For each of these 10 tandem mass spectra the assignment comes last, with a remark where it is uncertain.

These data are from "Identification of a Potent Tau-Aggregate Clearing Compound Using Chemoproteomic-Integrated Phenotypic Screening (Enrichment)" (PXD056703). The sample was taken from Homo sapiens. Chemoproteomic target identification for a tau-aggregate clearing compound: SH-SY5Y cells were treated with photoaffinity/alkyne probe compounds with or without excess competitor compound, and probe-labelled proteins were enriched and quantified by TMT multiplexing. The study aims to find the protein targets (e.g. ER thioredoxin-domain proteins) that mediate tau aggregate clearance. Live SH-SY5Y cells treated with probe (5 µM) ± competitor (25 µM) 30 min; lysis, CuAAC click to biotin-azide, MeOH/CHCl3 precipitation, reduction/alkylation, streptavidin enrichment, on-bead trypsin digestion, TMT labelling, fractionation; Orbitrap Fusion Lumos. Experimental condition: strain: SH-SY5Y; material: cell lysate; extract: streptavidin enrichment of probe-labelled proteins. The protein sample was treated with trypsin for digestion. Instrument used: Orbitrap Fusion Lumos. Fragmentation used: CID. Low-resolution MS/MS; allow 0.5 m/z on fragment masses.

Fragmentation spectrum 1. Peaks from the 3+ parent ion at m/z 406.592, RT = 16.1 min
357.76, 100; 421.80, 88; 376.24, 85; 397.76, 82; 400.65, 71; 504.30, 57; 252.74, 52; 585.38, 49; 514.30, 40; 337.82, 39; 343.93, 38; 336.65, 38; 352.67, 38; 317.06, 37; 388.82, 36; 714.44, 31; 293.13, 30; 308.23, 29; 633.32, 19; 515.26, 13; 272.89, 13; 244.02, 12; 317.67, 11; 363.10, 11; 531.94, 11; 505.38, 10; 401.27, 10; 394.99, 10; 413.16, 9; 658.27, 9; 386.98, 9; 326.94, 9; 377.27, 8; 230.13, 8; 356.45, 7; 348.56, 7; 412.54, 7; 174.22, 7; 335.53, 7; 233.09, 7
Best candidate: K[TMT6plex]GVAEQK[TMT6plex]
Probability: 60%
Alternative assignments: [TMT6plex]-KGVAEQK[TMT6plex] (prob. 10%)
The site of the modification is ambiguous.
Fragment annotation (top candidate):
252.74 y2^2+
293.13 b4^2+
352.67 y4^2+
357.76 b5^2+
376.24 y1
377.27 y1 M+1
400.65 precursor-H2O^3+
413.16 b6-NH3^2+ or b6-H2O^2+
421.80 b6^2+
504.30 y2
505.38 y2 M+1
514.30 b3
515.26 b3 M+1
585.38 b4
633.32 y3
714.44 b5

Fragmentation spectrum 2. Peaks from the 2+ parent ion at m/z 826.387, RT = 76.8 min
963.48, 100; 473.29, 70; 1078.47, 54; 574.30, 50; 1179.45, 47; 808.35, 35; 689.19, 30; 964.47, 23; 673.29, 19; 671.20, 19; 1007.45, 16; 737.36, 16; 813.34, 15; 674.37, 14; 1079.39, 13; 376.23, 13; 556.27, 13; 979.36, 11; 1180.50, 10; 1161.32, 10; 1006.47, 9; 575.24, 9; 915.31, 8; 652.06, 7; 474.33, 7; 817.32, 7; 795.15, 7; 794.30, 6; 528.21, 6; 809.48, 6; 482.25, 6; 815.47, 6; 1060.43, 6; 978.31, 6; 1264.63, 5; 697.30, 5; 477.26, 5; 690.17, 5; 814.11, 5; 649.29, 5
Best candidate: EEEWDPEYTPK[TMT6plex]
Probability: 99%
Alternative assignments: -
Matched intensity: 74%
Fragment annotation:
376.23 y1
473.29 y2
474.33 y2 M+1
482.25 y6^2+
556.27 y3-H2O or b4-H2O
574.30 y3
575.24 y3 M+1
671.20 b5-H2O
689.19 b5
690.17 b5 M+1
697.30 y9^2+
737.36 y4
817.32 precursor-H2O^2+
915.31 b7
963.48 y6
964.47 y6 M+1
1078.47 y7
1079.39 y7 M+1
1161.32 b9-H2O
1179.45 b9
1180.50 b9 M+1
1264.63 y8

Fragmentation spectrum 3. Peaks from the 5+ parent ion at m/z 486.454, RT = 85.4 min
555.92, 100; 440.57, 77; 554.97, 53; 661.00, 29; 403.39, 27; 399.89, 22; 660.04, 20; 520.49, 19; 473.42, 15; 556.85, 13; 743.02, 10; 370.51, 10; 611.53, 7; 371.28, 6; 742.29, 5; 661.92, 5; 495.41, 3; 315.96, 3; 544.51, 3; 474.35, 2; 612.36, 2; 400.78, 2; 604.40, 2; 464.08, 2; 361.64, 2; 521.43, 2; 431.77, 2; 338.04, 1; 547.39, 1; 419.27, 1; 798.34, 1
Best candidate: NK[TMT6plex]DHPAFAPLYFPM[Oxidation]ELHR
Probability: 90%
Alternative assignments: -
Matched intensity: 84%
Protein's organism: Homo sapiens
Fragment annotation:
399.89 y6^2+
403.39 b9^3+
440.57 y10^3+
473.42 y7^2+
520.49 b7^2+
554.97 y8^2+
555.92 b8^2+
604.40 b9^2+
611.53 y9^2+
660.04 y10^2+
661.00 b10^2+
742.29 b11^2+

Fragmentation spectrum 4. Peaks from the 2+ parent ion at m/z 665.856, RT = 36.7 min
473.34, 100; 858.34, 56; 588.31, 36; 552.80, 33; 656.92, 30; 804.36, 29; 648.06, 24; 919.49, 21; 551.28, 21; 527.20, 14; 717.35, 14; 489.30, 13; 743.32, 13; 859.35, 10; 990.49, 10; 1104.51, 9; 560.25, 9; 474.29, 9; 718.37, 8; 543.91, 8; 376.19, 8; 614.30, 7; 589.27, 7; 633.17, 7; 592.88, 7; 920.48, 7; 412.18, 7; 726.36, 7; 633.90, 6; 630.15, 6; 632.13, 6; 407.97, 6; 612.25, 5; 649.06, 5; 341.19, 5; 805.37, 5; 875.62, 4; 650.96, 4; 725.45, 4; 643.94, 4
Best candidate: IINADSEDPK[TMT6plex]
Probability: 99%
Alternative assignments: -
Matched intensity: 77%
Protein's organism: Homo sapiens
Fragment annotation:
341.19 b3
376.19 y1
412.18 b4
473.34 y2
474.29 y2 M+1
527.20 b5
552.80 y8^2+
588.31 y3
589.27 y3 M+1
614.30 b6
656.92 precursor-H2O^2+
717.35 y4
718.37 y4 M+1
725.45 b7-H2O
726.36 b7-NH3
743.32 b7
804.36 y5
805.37 y5 M+1
858.34 b8
859.35 b8 M+1
919.49 y6
920.48 y6 M+1
990.49 y7
1104.51 y8

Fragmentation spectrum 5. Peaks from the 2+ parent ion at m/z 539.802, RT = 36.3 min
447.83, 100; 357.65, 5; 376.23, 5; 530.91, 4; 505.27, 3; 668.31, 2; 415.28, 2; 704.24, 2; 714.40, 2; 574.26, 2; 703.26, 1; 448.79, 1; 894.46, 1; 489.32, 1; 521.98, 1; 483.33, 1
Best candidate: LAPEYEK[TMT6plex]
Probability: 99%
Alternative assignments: -
Matched intensity: 87%
Protein's organism: Homo sapiens
Fragment annotation:
376.23 y1
447.83 y5^2+
505.27 y2
530.91 precursor-H2O^2+
574.26 b5
668.31 y3
703.26 b6

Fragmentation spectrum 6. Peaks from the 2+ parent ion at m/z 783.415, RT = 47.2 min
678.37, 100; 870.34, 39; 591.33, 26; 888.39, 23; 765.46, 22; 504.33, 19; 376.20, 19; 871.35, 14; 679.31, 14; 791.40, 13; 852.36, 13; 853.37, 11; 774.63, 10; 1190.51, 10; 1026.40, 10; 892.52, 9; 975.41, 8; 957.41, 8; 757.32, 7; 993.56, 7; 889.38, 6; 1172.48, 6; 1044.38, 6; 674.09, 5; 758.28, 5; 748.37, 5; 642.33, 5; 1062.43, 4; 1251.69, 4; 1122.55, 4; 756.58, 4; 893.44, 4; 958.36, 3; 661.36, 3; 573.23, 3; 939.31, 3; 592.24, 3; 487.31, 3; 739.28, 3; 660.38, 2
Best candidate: SNIEETTISSQK[TMT6plex]
Probability: 99%
Alternative assignments: -
Matched intensity: 78%
Protein's organism: Homo sapiens
Fragment annotation:
376.20 y1
487.31 y2-NH3
504.33 y2
573.23 b5
591.33 y3
592.24 y3 M+1
660.38 y4-H2O
661.36 y4-NH3
678.37 y4
679.31 y4 M+1
757.32 b7-H2O
774.63 precursor-H2O^2+
791.40 y5
870.34 b8-H2O
888.39 b8
889.38 b8 M+1
892.52 y6
893.44 y6 M+1
957.41 b9-H2O
975.41 b9
993.56 y7
1044.38 b10-H2O
1062.43 b10
1122.55 y8
1172.48 b11-H2O
1190.51 b11
1251.69 y9

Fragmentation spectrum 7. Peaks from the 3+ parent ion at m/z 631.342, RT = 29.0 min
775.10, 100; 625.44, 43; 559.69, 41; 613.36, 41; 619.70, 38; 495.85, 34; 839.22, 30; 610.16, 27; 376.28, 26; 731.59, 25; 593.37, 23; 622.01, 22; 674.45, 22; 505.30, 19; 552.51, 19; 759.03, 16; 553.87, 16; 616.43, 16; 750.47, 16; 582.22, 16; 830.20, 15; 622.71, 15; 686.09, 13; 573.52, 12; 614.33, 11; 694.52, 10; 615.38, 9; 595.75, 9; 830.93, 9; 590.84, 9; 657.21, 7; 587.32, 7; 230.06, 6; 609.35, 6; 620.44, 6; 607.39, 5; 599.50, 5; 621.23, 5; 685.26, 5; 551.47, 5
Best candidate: NTQSNEDLK[TMT6plex]QEK[TMT6plex]
Probability: 99%
Alternative assignments: -
Matched intensity: 60%
Protein's organism: Homo sapiens
Fragment annotation:
376.28 y1
495.85 y4^2+
505.30 y2
552.51 y5^2+
559.69 y10^3+
610.16 y6^2+
616.43 y3-NH3
625.44 precursor-H2O^3+
657.21 b6-NH3
674.45 y7^2+ or b6
685.26 b10-H2O^2+
694.52 b10^2+
731.59 y8^2+
759.03 b11^2+
775.10 y9^2+
830.20 y10-H2O^2+
839.22 y10^2+

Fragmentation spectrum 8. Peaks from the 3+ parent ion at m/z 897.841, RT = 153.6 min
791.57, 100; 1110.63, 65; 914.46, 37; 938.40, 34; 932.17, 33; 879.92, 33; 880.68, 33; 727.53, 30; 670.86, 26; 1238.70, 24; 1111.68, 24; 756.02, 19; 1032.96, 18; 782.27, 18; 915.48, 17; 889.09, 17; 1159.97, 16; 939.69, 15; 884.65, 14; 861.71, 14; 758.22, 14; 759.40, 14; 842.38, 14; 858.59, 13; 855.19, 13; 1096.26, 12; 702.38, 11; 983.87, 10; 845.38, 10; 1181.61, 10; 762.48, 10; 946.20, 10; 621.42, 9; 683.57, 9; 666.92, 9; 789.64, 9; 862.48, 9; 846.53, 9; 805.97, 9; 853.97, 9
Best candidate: K[TMT6plex]TDPWSLLAVLGAPVPSDLQAQR
Probability: 75%
Alternative assignments: [TMT6plex]-KTDPWSLLAVLGAPVPSDLQAQR (prob. 10%)
The site of the modification is ambiguous.
Protein's organism: Homo sapiens
Fragment annotation (top candidate):
621.42 b9^2+
670.86 b10^2+
727.53 b11^2+
756.02 b12^2+
791.57 b13^2+
914.46 y8
915.48 y8 M+1
938.40 b16^2+
1110.63 y10
1111.68 y10 M+1
1159.97 b20^2+
1181.61 y11
1238.70 y12

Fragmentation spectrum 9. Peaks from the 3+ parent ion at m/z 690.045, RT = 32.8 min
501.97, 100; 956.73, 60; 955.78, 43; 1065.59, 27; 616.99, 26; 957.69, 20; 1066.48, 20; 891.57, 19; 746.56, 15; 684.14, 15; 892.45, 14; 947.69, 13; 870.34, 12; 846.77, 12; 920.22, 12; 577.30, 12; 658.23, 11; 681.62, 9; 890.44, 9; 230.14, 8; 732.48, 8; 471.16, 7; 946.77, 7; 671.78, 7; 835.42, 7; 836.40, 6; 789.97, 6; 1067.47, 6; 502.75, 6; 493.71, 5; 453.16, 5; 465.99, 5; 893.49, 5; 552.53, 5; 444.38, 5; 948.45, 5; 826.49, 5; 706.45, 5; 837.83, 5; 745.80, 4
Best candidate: [TMT6plex]-VSK[TMT6plex]NDTEEESNK[TMT6plex] at M+1
Probability: 99%
Alternative assignments: -
Matched intensity: 46%
Protein's organism: Homo sapiens
Fragment annotation:
444.38 b4^2+
501.97 b5^2+
552.53 b6^2+
577.30 y3
616.99 b7^2+
681.62 b8^2+
684.14 precursor-H2O^3+
706.45 y4
745.80 b9^2+
826.49 y10^2+
835.42 y5
846.77 b11^2+
870.34 y11^2+ or b4-NH3
1065.59 y7
1066.48 y7 M+1

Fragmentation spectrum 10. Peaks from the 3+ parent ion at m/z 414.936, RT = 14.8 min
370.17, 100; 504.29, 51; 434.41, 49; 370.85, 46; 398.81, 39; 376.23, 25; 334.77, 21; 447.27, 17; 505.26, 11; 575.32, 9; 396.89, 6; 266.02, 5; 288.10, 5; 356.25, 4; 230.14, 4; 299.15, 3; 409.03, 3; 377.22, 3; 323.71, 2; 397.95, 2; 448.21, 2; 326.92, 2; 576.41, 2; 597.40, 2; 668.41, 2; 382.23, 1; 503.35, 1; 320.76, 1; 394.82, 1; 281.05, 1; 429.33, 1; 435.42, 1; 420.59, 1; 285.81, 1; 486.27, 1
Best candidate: K[TMT6plex]PAAAAGAK[TMT6plex]
Probability: 70%
Alternative assignments: [TMT6plex]-KPAAAAGAK[TMT6plex] (prob. 25%)
The site of the modification is ambiguous.
Protein's organism: Homo sapiens
Fragment annotation (top candidate):
288.10 y4^2+
299.15 b4^2+
323.71 y5^2+
334.77 b5^2+
370.17 b6^2+
376.23 y1
377.22 y1 M+1
398.81 b7^2+
434.41 b8^2+
447.27 y2
448.21 y2 M+1
504.29 y3
505.26 y3 M+1
575.32 y4
576.41 y4 M+1
597.40 b4
668.41 b5